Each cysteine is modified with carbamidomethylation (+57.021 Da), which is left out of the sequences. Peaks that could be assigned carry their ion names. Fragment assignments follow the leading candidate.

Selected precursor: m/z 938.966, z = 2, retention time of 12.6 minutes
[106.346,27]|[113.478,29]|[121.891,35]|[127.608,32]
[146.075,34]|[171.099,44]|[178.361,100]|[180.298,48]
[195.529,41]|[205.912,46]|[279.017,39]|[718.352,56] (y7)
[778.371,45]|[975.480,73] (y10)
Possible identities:
1. TPSHQTHIGSLSGGNQQK	low, 60%
Precursor neutral mass: 1875.917 Da

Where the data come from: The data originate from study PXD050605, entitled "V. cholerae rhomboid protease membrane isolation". Organism of origin: Vibrio cholerae O1 biovar El Tor str. N16961. The sample: strain: N16961; material: membrane fraction; fraction: gel band 10. Digestion of the proteins employed trypsin. The spectra were recorded on Orbitrap Fusion Lumos.